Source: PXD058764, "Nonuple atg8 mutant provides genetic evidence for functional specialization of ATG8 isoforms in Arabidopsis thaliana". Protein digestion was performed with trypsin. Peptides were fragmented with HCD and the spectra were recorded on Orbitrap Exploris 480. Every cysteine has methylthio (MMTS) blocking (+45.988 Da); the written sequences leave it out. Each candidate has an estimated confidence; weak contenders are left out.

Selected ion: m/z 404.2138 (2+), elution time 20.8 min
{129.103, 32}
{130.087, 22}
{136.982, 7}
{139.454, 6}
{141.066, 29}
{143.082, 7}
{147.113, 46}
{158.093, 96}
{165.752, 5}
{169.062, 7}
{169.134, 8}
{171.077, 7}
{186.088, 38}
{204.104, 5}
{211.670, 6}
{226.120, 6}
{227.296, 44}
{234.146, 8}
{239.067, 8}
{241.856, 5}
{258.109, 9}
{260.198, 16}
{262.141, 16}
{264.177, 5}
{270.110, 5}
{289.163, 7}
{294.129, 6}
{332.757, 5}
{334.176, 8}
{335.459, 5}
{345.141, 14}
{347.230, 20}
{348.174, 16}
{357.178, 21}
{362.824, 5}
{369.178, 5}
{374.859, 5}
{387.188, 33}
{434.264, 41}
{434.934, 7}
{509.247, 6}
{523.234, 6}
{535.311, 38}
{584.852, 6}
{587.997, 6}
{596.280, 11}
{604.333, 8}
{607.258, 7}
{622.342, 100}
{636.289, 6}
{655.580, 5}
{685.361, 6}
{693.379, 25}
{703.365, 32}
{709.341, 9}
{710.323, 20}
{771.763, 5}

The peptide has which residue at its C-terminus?
Lysine, K.

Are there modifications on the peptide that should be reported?
No, none.

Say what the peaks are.
- 147.113: y(1)
- 260.198: y(2)
- 347.230: y(3)
- 434.264: y(4)
- 535.311: y(5)
- 622.342: y(6)
- 693.379: y(7)
- 186.088: b(2)
- 129.103: y(1)-18
- 130.087: y(1)-17
- 604.333: y(6)-18
- 169.062: b(2)-17
- 158.093: a(2)

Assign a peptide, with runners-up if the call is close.
1. NASTSSLK, probability 99%

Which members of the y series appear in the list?
y1, y2, y3, y4, y5, y6 and y7.

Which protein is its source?
L-lactate dehydrogenase (Q8LBD5), residues 4 to 11; number of other genes with the same peptide: 4.